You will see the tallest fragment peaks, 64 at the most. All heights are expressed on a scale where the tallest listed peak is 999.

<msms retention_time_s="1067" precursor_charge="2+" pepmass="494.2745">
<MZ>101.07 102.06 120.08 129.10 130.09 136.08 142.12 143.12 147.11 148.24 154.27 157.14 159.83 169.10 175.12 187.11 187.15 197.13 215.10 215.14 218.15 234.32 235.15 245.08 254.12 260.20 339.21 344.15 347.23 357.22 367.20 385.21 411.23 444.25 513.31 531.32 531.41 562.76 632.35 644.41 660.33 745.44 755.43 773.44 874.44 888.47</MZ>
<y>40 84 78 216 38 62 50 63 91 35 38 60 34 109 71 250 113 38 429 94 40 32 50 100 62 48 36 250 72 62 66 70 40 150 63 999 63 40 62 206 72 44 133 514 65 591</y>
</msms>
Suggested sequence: VDELPSSIK - very strong
Modifications: none
Elemental formula: C43H74N10O16
Precursor mass error: +6.1 ppm
Explained intensity: 67%
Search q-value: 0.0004
Protein: Large ribosomal subunit protein bL12 (rplL, A0A4P6HZR0)
Precursor neutral mass: 986.534 Da
Annotated peaks: 102.06 (E immonium); 129.10 (y1-H2O); 130.09 (y1-NH3); 147.11 (y1); 187.11 (a2); 215.10 (b2); 245.08 (int DE); 260.20 (y2); 344.15 (b3); 347.23 (y3); 385.21 (int LPSS); 513.31 (y5-H2O); 531.32 (y5); 755.43 (y7-H2O); 773.44 (y7); 888.47 (y8)

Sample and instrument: Mid-exponential cells pelleted, sonicated, reduced (DTT), urea-denatured, acrylamide-alkylated, protein aggregation capture on magnetic beads, on-bead trypsin digestion, C8 cleanup; label-free nLC-MS/MS on Orbitrap Exploris 480. The sample: material: cells; genotype: wild type; treatment: electron donor: ethanol; dose: 20 mM; medium: sulfate basal medium with cobalt and vitamin B12; time: mid-exponential phase. Digestion: trypsin. How were the spectra acquired? On Orbitrap Exploris 480, using HCD.